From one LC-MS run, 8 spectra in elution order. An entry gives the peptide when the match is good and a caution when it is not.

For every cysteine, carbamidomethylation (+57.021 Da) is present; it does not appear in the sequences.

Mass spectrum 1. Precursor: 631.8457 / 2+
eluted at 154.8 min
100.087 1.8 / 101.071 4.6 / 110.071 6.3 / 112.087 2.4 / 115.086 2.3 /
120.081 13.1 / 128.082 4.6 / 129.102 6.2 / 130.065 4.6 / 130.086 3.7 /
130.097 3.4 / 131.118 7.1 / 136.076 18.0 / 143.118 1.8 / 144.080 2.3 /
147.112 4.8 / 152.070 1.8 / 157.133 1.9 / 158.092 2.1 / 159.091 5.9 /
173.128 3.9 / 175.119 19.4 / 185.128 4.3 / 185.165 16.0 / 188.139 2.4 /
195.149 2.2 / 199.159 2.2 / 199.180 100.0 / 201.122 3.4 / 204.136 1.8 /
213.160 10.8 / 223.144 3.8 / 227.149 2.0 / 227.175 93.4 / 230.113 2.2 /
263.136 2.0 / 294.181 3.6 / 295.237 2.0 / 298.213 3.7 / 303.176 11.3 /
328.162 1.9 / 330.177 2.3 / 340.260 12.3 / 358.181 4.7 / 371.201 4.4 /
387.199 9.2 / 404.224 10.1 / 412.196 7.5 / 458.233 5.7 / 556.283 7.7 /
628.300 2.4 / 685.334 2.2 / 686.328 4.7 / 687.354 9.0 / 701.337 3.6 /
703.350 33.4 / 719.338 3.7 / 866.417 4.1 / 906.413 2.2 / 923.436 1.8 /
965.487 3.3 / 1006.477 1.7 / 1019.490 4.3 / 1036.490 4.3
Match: LLVAYPW(+15.99)TQR [likely]; else LLVAYP(+15.99)WTQR [long shot]
These differ only in where the modification sits.
Fragment annotation for the first candidate:
101.071 imm. Q
112.087 imm. R-NH3
136.076 imm. Y
158.092 y1-NH3
159.091 imm. W
175.119 y1
185.165 internal LV-CO
199.180 a2
213.160 internal LV
227.175 b2
230.113 internal TQ
303.176 y2
387.199 y3-NH3
404.224 y3
685.334 y5-H2O
686.328 y5-NH3
703.350 y5
866.417 y6
1019.490 y8-NH3

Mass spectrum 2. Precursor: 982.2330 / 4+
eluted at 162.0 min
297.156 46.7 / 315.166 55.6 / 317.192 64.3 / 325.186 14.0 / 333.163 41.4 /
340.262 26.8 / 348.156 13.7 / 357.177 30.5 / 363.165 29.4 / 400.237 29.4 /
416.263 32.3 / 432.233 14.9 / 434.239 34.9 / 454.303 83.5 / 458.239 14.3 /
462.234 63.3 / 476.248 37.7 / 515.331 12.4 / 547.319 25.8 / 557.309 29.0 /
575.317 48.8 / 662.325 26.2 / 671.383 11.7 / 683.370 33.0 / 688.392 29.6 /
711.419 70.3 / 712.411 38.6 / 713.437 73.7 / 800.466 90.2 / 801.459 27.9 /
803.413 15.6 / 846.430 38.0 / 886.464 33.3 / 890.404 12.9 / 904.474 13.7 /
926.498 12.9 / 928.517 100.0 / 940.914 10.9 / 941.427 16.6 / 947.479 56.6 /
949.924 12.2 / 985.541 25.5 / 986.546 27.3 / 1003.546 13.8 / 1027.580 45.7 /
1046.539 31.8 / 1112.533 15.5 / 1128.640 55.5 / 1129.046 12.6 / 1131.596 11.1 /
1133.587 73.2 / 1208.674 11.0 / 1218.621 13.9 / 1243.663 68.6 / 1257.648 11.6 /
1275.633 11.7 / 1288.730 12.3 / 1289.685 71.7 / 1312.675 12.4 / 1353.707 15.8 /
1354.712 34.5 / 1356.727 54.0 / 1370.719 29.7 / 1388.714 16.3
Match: DLQVTDNHDGTHTVTYTPVQQGNLGVSVTYGGDPIPK picked at isotope +2 [likely]; else DLQVTDNHDGTHTVTYTPVQQGN(+0.98)LGVSVTYGGDPIPK picked at isotope +1 [long shot]
The extra dalton could be deamidation or an isotope peak.
Fragment annotation for the first candidate:
325.186 internal PVQ
357.177 b3
454.303 y4
683.370 y7
846.430 y8
890.404 b16-H2O²⁺
940.914 b17-H2O²⁺
941.427 b17-NH3²⁺
947.479 y9
949.924 b17²⁺
1046.539 y10
1133.587 y11
1289.685 y13

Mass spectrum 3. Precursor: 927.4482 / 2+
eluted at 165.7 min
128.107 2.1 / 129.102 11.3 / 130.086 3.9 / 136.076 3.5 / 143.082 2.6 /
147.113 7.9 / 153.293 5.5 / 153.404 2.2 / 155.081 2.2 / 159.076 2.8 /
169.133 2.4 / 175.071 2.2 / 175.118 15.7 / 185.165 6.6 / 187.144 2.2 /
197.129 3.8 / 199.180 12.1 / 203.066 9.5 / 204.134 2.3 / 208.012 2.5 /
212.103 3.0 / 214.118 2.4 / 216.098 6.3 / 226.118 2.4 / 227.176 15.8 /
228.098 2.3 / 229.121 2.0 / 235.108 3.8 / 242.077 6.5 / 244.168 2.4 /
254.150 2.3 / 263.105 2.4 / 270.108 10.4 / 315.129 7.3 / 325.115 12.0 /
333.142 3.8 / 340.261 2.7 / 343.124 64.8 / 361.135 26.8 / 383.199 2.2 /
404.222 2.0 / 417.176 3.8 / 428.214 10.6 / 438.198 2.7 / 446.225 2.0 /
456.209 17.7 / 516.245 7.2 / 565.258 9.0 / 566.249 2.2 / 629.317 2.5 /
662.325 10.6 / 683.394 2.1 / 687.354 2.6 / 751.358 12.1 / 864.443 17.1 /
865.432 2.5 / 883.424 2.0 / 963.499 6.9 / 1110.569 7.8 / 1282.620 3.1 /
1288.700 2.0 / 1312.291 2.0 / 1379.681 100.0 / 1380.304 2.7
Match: DSGTIPGDFVLSVSESSR picked at isotope +1 [near certain]
Fragment annotation:
155.081 internal PG
159.076 internal GT
175.071 a2
175.118 y1
203.066 b2
242.077 b3-H2O
270.108 internal PGD
333.142 a4
343.124 b4-H2O
361.135 b4
417.176 internal PGDF
456.209 b5-H2O
516.245 internal PGDFV
565.258 y5
751.358 y7
864.443 y8
963.499 y9
1110.569 y10
1282.620 y12
1379.681 y13

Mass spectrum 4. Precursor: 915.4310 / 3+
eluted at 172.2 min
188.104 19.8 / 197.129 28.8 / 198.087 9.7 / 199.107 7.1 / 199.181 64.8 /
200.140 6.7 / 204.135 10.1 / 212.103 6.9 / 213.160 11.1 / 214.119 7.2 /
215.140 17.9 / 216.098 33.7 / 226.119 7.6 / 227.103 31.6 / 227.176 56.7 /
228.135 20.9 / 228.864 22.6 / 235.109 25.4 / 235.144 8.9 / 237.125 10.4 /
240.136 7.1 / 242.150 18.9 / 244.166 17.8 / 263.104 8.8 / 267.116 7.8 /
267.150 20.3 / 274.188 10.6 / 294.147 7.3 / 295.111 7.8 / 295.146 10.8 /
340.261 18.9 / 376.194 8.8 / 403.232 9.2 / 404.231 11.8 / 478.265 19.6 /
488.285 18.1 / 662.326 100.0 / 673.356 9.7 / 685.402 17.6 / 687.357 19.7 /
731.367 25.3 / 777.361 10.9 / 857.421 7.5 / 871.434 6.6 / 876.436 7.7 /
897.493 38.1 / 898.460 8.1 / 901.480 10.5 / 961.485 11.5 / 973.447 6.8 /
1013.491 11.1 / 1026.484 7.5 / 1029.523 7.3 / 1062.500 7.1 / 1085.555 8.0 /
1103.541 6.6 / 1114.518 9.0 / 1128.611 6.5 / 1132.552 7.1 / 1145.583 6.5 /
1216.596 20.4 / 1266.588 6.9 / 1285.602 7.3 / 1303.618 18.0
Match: LILYHMEQGMSPEVAADTALDYM(+15.99)K picked at isotope +2 [likely]
Fragment annotation:
199.181 a2
227.176 b2
242.150 internal VAA
294.147 y2
340.261 b3
857.421 y7
1085.555 b9
1114.518 y10
1216.596 b10
1285.602 b11-H2O
1303.618 b11

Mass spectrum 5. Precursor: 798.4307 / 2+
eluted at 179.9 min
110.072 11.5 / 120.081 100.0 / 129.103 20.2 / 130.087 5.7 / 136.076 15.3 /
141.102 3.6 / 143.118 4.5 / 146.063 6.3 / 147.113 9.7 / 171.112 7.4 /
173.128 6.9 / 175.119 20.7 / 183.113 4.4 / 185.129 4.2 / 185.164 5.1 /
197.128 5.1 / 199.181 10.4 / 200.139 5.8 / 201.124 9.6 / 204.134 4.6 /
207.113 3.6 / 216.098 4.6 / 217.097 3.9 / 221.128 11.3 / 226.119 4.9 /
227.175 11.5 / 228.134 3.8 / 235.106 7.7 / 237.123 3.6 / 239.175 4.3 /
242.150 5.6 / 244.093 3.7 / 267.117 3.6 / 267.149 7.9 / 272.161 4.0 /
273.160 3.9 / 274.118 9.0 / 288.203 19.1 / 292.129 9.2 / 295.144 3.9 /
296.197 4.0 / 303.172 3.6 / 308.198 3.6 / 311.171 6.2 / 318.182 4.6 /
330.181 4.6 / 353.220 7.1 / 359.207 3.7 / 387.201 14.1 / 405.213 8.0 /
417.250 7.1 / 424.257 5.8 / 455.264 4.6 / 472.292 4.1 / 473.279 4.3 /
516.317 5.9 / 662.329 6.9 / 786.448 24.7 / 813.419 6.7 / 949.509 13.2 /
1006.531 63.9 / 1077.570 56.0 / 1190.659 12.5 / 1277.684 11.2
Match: LGFSLAGYGNVVELR picked at isotope +1 [near certain]
Fragment annotation:
120.081 imm. F
136.076 imm. Y
143.118 a2
171.112 b2
173.128 internal SL-CO
175.119 y1
183.113 internal SL-H2O
185.129 internal LA
201.124 internal SL
207.113 internal FS-CO
217.097 internal FS-H2O
235.106 internal FS
242.150 internal LAG
272.161 internal SLA
274.118 internal GFS-H2O
288.203 y2
292.129 internal GFS
318.182 b3
387.201 b4-H2O
405.213 b4
417.250 y3
516.317 y4
786.448 y7
949.509 y8
1006.531 y9
1077.570 y10
1190.659 y11
1277.684 y12

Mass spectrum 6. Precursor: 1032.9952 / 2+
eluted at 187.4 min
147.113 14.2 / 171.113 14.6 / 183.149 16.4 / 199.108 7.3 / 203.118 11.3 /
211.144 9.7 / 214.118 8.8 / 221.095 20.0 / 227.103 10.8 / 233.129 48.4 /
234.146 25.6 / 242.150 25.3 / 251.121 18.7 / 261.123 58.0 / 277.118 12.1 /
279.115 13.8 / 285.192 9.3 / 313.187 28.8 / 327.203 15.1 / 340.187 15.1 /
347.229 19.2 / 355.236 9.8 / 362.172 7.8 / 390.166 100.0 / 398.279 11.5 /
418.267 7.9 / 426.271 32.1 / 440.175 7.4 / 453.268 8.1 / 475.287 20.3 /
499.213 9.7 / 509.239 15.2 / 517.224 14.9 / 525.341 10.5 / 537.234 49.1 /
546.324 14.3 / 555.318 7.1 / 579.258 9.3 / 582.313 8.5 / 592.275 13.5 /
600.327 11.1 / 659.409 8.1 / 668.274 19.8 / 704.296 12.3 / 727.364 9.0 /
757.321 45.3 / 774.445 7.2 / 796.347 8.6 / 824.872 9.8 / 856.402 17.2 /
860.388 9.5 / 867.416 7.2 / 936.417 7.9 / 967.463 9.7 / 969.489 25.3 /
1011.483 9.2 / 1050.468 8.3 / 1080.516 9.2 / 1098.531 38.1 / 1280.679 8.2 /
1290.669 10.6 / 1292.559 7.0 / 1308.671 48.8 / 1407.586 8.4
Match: TN(+0.98)GKDPELLEPIPYEFMA [very likely]
Fragment annotation:
221.095 y2
340.187 internal PEL
390.166 internal PYE
453.268 internal PELL
499.213 b5-H2O
517.224 b5
537.234 internal PYEF
582.313 internal PELLE
668.274 internal PYEFM
757.321 y6
856.402 b8
967.463 y8
969.489 b9
1080.516 b10-H2O
1098.531 b10
1280.679 a12
1308.671 b12

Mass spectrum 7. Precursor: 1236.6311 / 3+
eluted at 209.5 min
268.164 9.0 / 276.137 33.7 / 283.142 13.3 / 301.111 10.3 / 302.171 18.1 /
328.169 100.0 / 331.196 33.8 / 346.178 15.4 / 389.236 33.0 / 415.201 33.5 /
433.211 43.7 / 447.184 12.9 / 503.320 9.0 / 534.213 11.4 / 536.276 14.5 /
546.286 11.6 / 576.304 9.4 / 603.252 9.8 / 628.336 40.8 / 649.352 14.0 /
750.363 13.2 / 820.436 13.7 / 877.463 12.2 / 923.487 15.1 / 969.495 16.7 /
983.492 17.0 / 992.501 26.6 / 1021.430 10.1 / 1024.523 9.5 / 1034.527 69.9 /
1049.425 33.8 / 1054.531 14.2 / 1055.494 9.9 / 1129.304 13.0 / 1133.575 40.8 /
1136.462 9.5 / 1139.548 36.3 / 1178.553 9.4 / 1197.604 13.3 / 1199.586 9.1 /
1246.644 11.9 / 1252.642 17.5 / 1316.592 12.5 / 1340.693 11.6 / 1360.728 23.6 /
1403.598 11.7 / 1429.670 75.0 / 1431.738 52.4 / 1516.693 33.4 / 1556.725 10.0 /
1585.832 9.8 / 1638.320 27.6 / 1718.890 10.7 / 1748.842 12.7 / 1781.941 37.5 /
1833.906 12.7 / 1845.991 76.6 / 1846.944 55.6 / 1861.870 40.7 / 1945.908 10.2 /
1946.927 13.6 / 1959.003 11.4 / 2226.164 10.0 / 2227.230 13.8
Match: MTISPDYAYGSTGHPGIIPPN(+0.98)ATLIFDVELM(+15.99)KLE [toss-up]; else MTISPDYAYGSTGHPGIIPPNATLIFDVELM(+15.99)KLE picked at isotope +1 [long shot]
The extra dalton could be deamidation or an isotope peak.
Fragment annotation for the first candidate:
268.164 internal PGI
302.171 internal TIS
328.169 b3-H2O
346.178 b3
389.236 y3
415.201 b4-H2O
433.211 b4
447.184 internal PDYA
536.276 y4
649.352 y5
877.463 y7
992.501 y8
1139.548 y9
1252.642 y10
1638.320 y30²⁺
1846.944 y16
1861.870 b18
2227.230 y20

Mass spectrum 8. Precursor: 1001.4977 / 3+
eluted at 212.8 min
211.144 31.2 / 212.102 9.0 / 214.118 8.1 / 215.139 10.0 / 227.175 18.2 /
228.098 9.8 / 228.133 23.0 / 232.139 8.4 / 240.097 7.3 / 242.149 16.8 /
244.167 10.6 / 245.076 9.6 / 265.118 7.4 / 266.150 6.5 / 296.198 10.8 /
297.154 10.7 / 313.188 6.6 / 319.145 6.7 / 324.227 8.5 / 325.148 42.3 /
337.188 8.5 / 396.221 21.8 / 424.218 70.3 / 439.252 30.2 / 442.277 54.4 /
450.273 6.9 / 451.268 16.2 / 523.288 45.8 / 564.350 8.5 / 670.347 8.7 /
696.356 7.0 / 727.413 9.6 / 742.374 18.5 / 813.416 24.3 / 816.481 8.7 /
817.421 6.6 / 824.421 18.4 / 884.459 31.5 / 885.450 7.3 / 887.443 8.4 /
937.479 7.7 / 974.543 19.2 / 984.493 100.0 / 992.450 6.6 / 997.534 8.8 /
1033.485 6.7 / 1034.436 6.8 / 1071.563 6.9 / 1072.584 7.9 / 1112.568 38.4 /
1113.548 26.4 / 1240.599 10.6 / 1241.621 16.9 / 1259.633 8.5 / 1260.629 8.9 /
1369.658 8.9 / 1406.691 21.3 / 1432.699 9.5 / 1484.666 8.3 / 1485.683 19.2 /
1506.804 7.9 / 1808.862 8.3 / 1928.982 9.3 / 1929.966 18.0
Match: WDADYDTLVLPLLDEQQPCYLLYR picked at isotope +3 [very likely]
Fragment annotation:
451.268 y3
564.350 y4
727.413 y5
887.443 y6
984.493 y7
1112.568 y8
1240.599 y9
1369.658 y10
1484.666 y11

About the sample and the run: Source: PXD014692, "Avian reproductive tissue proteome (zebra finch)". Material from Taeniopygia guttata was analysed. Experimental condition: run type: fraction series; extract: RIPA buffer protein extract, SDS-PAGE in-gel tryptic digest. Protein cleavage by trypsin. Precursors were fragmented using HCD; instrument: Q Exactive.